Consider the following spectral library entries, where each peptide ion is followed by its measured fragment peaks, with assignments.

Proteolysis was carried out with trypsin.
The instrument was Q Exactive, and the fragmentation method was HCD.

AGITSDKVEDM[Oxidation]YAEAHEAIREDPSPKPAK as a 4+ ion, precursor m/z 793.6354
120.081 | 7
127.039 | 13
129.066 | 6 "b2"
129.102 | 100 "y1-H2O"
130.086 | 13 "y1-NH3"
136.076 | 43 "Imm-Y"
141.102 | 8 "int(PA-CO)"
143.118 | 15 "int(GI-CO)"
147.113 | 27 "y1"
169.049 | 6
169.097 | 12 "int(PA)"
171.112 | 5 "int(GI)"
175.119 | 8
187.059 | 12
187.107 | 9
197.128 | 7 "int(IT-H2O)"
200.139 | 8 "y2-H2O"
201.122 | 6 "y2-NH3"
204.134 | 6
205.070 | 11
215.139 | 12 "int(IT)"
218.150 | 14 "y2"
226.118 | 11
226.155 | 62 "int(PK)"
229.070 | 6
242.150 | 17 "b3"
244.129 | 12 "int(DK)"
247.081 | 6
272.161 | 8 "int(GIT)"
297.191 | 14 "y3-H2O"
313.188 | 5 "int(SPK)"
315.202 | 89 "y3"
325.187 | 12 "b4-H2O"
343.198 | 18 "b4"
410.239 | 13 "int(PSPK)"
426.197 | 6
430.228 | 7 "b5"
531.277 | 12
540.350 | 18 "y5"
578.330 | 7 "int(PSPKPA)"
585.297 | 9
668.340 | 9
706.428 | 11 "y7-H2O"
714.340 | 11
719.388 | 6 "y13++"
724.435 | 85 "y7"
772.425 | 7 "b8"
775.340 | 9
787.917 | 9 "y14++"
795.370 | 8
823.439 | 10 "y15++"
851.398 | 14
887.955 | 9 "y16++"
922.427 | 16
923.471 | 17 "y17++"
1005.014 | 6 "y18++"
1005.503 | 7
1016.491 | 10 "b10"
1051.479 | 13
1104.496 | 8
1122.517 | 10
1123.538 | 9
1124.558 | 6
1163.526 | 6 "b11"
Estimated confidence: 99%

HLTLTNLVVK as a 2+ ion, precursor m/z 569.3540
120.081 | 33
129.066 | 4
129.102 | 100 "y1-H2O"
130.086 | 22 "y1-NH3"
136.076 | 34
138.066 | 6
141.102 | 5
147.113 | 31 "y1"
155.081 | 10
159.092 | 5
159.113 | 4
169.097 | 5
173.128 | 7
175.119 | 17
178.134 | 13
183.112 | 4
185.165 | 7
187.144 | 6
195.112 | 6
197.128 | 6
199.071 | 5
200.139 | 6
201.123 | 11
206.129 | 5
215.139 | 10
216.098 | 7
216.775 | 4
217.081 | 5
223.155 | 60 "a2"
226.118 | 6
226.155 | 6
228.134 | 5
229.116 | 4
237.122 | 4
240.134 | 8
244.166 | 9
246.181 | 18 "y2"
251.150 | 51 "b2"
254.151 | 4
258.146 | 5
263.070 | 4
288.203 | 6
290.161 | 7
329.182 | 9 "int(LTN)"
345.251 | 5 "y3"
352.199 | 5 "b3"
412.219 | 5
428.251 | 4 "int(TNLV)"
465.283 | 4 "b4"
525.305 | 7
526.296 | 4
543.314 | 11
548.320 | 4 "b5-H2O"
623.277 | 6
642.385 | 4
662.361 | 10 "b6-H2O"
680.372 | 23 "b6"
736.358 | 5
765.468 | 4
775.448 | 5 "b7-H2O"
776.441 | 4
793.456 | 14 "b7"
887.557 | 10 "y8"
889.510 | 4
Estimated confidence: 99%

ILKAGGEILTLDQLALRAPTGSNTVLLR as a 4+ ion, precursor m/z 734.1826
120.081 | 9
129.102 | 83
136.076 | 12
175.119 | 59 "y1"
185.128 | 9 "int(LA)"
187.144 | 52 "int(LT-CO)"
197.128 | 18 "int(LT-H2O)"
199.180 | 48 "a2"
201.123 | 9 "int(TV)"
215.139 | 30 "int(LT)"
227.175 | 26 "b2"
229.117 | 11 "int(LD)"
242.186 | 12 "int(LK)"
244.092 | 35 "int(DQ)"
271.175 | 11 "y2-NH3"
288.202 | 10 "y2"
310.213 | 9
315.129 | 15 "int(AGGE)"
330.165 | 15 "int(TLD)"
341.226 | 12 "int(ALR)"
357.176 | 29 "int(LDQ)"
384.263 | 9 "y3-NH3"
401.287 | 23 "y3"
426.308 | 12 "b4"
428.212 | 22 "int(DQLA)"
443.223 | 30
489.802 | 9 "b10-H2O++"
500.355 | 20 "y4"
528.314 | 9
541.295 | 15
556.308 | 60 "y11-NH3++"
601.403 | 13 "y5"
642.871 | 19 "y12++"
669.392 | 77 "b7"
697.394 | 16
699.414 | 47 "y13++"
715.446 | 12 "y6"
725.930 | 15 "y14-H2O++"
726.425 | 19 "y14-NH3++"
752.428 | 19
754.483 | 9 "a8"
770.441 | 16
782.475 | 73 "b8"
791.474 | 83 "y15++"
838.493 | 9
846.501 | 14 "y16-H2O++"
846.992 | 49 "y16-NH3++"
855.503 | 87 "y16++"
859.498 | 17 "y8"
865.514 | 14
883.525 | 12
895.558 | 19 "b9"
904.011 | 11 "y17-H2O++"
904.510 | 17 "y17-NH3++"
913.017 | 100 "y17++"
960.547 | 19 "y9"
969.559 | 34 "y18++"
978.598 | 18 "b10-H2O"
996.604 | 14 "b10"
998.558 | 12
1011.577 | 9 "y19-NH3++"
1020.083 | 40 "y19++"
1057.598 | 38 "y10"
1128.636 | 22 "y11"
Estimated confidence: 99%